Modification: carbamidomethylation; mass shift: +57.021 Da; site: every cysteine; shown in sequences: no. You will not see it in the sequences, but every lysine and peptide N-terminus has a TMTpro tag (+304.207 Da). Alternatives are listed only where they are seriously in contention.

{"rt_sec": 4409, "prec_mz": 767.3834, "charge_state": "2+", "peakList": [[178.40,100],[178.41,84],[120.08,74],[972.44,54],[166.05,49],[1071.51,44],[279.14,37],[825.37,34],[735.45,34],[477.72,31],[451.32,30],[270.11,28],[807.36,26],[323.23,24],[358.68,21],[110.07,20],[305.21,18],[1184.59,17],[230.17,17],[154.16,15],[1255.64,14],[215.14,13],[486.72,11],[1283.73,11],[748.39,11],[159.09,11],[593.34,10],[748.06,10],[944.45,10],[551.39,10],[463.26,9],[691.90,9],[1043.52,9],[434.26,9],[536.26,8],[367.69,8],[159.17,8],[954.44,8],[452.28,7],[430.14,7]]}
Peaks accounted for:
  166.05 y1+ +M[+15.9949]
  279.14 y2+ +L
  463.26 y4+ +LA
  434.26 b1+ +E
  825.37 b5+
  972.44 b6+ +F
  1071.51 b7+ +V
  1184.59 b8+ +L
  1255.64 b9+ +A
  215.14 y2-CH4SO+
  807.36 b5-H2O+
  954.44 b6-H2O+
  944.45 a6+
  1043.52 a7+
  120.08 immonium F
  305.21 intact tag
Peptide: ESGCSFVLALM[+15.9949]
Probability correct: 99%
Molecular formula: C60[13C]7H109N13[15N]2O21S2
Monoisotopic mass: 1532.7539 Da
Explained intensity: 45%
Backbone bonds with an ion: 7 of 10
Protein: Calpain-1 catalytic subunit (CAPN1, P07384)
Location: 414-424
Protein's organism: Homo sapiens
Residues the ladder does not order: S2-S5

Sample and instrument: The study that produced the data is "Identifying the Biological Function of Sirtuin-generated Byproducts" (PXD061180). Material from Homo sapiens was analysed. The sample: strain: HCT116; material: cell lysate; extract: soluble fraction after 48-58 °C heat gradient; multiplexed treatments: water control, O-acetyl-ADP-ribose, ADP-ribose, nicotinamide, NAD, AMP (1 mM each). For digestion, trypsin was used. The spectra come from Orbitrap Fusion Lumos, and fragmentation was by HCD.